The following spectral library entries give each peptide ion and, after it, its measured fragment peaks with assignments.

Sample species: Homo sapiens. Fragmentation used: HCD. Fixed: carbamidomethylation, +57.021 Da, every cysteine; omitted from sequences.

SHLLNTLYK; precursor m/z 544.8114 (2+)
(225.099, 1.000) <b2>
(864.522, 0.548) <y7>
(338.184, 0.302) <b3>
(272.173, 0.293)
(751.439, 0.292) <y6>
(310.178, 0.211) <y2>
(147.114, 0.188) <y1>
(501.295, 0.163) <y8(2+)>
(208.073, 0.154)
(197.104, 0.143) <a2>
(136.077, 0.140) <imm Y>
(129.103, 0.133) <y1-H2O>
(638.359, 0.102) <y5>
(130.087, 0.101) <y1-NH3>
(666.364, 0.098) <b6>
(110.072, 0.092) <imm H>
(175.120, 0.086)
(815.414, 0.084)
(648.352, 0.084) <b6-H2O>
(451.268, 0.074) <b4>
(779.448, 0.073) <b7>
(472.252, 0.072)
(424.262, 0.065)
(167.094, 0.063)
(761.432, 0.063) <b7-H2O>
(442.267, 0.063) <int. LLNT>
(329.184, 0.061) <int. LNT>
(195.089, 0.059)
(207.089, 0.057) <b2-H2O>
(311.177, 0.056)
(524.312, 0.056) <y4>
(166.062, 0.053)
(251.151, 0.047) <int. HL>
(649.340, 0.046) <b6-NH3>
(423.263, 0.046) <y3>
(179.094, 0.041)
(565.315, 0.040) <b5>
(185.166, 0.040)
(320.173, 0.039) <b3-H2O>
(515.305, 0.039)
Conf.: confident, 99%